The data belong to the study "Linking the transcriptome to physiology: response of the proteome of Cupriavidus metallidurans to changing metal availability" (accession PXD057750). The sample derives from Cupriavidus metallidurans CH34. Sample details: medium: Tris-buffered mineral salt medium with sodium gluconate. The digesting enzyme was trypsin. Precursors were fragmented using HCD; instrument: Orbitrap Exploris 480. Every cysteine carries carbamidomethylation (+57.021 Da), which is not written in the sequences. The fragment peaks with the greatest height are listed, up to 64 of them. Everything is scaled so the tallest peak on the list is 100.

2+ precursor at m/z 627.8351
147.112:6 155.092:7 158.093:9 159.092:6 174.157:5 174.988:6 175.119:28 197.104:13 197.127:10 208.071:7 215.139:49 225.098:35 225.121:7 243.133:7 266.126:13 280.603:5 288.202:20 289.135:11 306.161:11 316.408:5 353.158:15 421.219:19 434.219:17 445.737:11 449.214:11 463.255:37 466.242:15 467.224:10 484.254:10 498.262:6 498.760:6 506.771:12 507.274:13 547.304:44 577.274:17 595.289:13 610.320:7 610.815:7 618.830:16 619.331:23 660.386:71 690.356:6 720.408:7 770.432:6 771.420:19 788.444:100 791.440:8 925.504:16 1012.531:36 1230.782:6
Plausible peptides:
* ELSHQILQMR, probability 99%
Mods: none; Formula: C53H91N17O16S; Calculated monoisotopic mass: 1253.6550 Da; Backbone bonds with an ion: 8 of 9; Species: Cupriavidus metallidurans; Precursor neutral mass: 1253.656 Da; Peptide ends: one end was not made by the enzyme; Order not shown by the fragments: E1-L2
Marked peaks:
147.112 6 n/a
155.092 7 n/a
158.093 9 y1-NH3
159.092 6 n/a
174.157 5 n/a
174.988 6 n/a
175.119 28 y1
197.104 13 internal SH-CO
197.127 10 n/a
208.071 7 n/a
215.139 49 a2
225.098 35 internal SH
225.121 7 b2-H2O
243.133 7 b2
266.126 13 internal HQ
280.603 5 n/a
288.202 20 n/a
289.135 11 y2-NH3
306.161 11 y2
316.408 5 n/a
353.158 15 internal SHQ
421.219 19 n/a
434.219 17 y3
445.737 11 n/a
449.214 11 b4-H2O
463.255 37 y7²⁺
466.242 15 internal LSHQ
467.224 10 b4
484.254 10 n/a
498.262 6 y8-NH3²⁺
498.760 6 y8-NH3²⁺ M+1
506.771 12 y8²⁺
507.274 13 y8²⁺ M+1
547.304 44 y4
577.274 17 b5-H2O
595.289 13 b5
610.320 7 n/a
610.815 7 n/a
618.830 16 precursor-H2O²⁺
619.331 23 precursor-H2O²⁺ M+1
660.386 71 y5
690.356 6 b6-H2O
720.408 7 n/a
770.432 6 n/a
771.420 19 y6-NH3
788.444 100 y6
791.440 8 n/a
925.504 16 y7
1012.531 36 y8
1230.782 6 n/a